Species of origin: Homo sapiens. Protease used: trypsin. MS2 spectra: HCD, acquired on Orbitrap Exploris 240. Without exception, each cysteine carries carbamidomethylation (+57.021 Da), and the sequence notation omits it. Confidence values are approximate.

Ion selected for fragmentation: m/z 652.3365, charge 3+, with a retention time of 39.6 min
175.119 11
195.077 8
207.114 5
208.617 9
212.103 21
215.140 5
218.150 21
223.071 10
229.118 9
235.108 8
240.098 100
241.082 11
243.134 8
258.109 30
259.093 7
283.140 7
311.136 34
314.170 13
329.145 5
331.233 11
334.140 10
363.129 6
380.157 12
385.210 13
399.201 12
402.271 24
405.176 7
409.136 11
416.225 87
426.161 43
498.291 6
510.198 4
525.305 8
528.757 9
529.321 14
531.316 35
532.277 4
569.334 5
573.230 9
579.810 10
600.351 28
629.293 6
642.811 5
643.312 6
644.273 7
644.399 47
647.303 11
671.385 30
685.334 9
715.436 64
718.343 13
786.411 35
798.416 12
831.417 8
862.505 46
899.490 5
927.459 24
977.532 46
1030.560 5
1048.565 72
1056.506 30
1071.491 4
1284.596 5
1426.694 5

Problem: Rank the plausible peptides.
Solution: KGPELCLEELDAAIPGSR
ID confidence: confident

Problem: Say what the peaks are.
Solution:
416.225 y4
786.411 y8
1056.506 b9
258.109 DAA internal
671.385 y7
600.351 y6
927.459 b8
399.201 y4-NH3
798.416 b7
175.119 y1
208.617 y4^2
528.757 b9^2
685.334 b6
525.305 b5
643.312 b11^2 13C
1284.596 b11
899.490 y9
642.811 b11^2
1426.694 b13

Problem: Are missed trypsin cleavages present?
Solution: 1 altogether: after K1.

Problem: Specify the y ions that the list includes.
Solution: y1, y4, y6, y7, y8 and y9.

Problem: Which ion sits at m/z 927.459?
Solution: That's b8 at m/z 927.459, in other words the first 8 residues (KGPELCLE), charge 1+.